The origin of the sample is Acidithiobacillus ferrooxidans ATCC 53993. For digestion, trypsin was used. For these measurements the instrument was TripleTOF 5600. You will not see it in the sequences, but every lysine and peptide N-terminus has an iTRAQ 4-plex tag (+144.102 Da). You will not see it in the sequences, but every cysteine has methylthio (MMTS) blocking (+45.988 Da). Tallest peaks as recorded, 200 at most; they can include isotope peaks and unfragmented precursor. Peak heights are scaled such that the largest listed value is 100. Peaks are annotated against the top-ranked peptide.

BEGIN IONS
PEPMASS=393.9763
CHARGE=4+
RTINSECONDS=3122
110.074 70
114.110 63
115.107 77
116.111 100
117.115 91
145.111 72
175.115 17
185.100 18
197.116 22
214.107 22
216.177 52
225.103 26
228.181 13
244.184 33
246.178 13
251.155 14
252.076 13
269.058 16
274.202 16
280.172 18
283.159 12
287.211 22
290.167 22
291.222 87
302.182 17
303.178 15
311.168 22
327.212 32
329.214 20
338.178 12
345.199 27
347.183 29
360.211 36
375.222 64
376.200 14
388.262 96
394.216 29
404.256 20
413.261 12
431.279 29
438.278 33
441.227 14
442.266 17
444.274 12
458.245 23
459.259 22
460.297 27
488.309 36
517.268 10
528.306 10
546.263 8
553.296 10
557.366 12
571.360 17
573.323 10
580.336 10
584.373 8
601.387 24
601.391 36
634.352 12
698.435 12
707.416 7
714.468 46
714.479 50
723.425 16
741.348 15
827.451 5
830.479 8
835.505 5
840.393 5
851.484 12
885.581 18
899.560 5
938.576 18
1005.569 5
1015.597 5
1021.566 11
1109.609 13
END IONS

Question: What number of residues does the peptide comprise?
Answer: A total of 11 residues.

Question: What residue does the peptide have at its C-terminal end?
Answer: Lysine, K.

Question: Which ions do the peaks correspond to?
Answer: 110.074 (imm(H)) | 114.110 (tag reporter) | 115.107 (tag reporter) | 116.111 (tag reporter) | 117.115 (tag reporter) | 145.111 (tag ion) | 244.184 (b1+) | 291.222 (y1+) | 375.222 (b2+) | 388.262 (y2+) | 488.309 (b3+) | 584.373 (y4-NH3+) | 601.391 (y4+) | 714.479 (y5+) | 938.576 (y7+)

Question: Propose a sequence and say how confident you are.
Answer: VMLM(+15.99)SHLGRPK, very strong, 99%